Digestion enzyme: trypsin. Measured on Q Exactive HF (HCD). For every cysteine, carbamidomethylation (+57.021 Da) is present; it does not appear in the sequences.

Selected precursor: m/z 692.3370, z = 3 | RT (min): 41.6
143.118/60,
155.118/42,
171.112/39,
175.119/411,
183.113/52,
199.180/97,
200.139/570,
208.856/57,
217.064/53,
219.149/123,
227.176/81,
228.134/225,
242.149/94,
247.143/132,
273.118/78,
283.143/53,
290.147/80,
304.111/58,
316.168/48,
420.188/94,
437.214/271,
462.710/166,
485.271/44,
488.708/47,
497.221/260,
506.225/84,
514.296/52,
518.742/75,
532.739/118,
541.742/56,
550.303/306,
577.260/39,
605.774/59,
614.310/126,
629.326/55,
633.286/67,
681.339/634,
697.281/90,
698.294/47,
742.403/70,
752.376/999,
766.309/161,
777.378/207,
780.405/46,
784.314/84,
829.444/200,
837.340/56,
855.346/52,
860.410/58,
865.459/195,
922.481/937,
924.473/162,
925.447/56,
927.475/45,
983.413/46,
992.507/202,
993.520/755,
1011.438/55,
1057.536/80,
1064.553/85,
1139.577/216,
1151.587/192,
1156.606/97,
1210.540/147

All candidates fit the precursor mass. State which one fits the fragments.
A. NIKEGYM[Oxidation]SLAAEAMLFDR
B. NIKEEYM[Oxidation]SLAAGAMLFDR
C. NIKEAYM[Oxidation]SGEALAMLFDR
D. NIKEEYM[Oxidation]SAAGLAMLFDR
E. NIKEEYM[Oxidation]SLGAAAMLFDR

Select D (NIKEEYM[Oxidation]SAAGLAMLFDR). The b and y ion matches total 8 for A, 15 for B, 11 for C, 22 for D and 15 for E.

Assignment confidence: secure, 99%
What each peak is:
  143.118 internal GL-28
  171.112 internal GL
  175.119 y1
  200.139 a2
  228.134 b2
  242.149 internal AGL
  273.118 y2-17
  290.147 y2
  316.168 internal LAM
  420.188 y3-17
  437.214 y3
  462.710 b7^2
  485.271 b4
  497.221 b8-18^2
  506.225 b8^2
  532.739 b9-18^2
  541.742 b9^2
  550.303 y4
  577.260 b10^2
  605.774 b11^2
  614.310 b5
  681.339 y5
  752.376 y6
  777.378 b6
  860.410 b7-64
  865.459 y7
  922.481 y8
  993.520 y9
  1011.438 b8
  1064.553 y10
  1151.587 y11
  1210.540 b11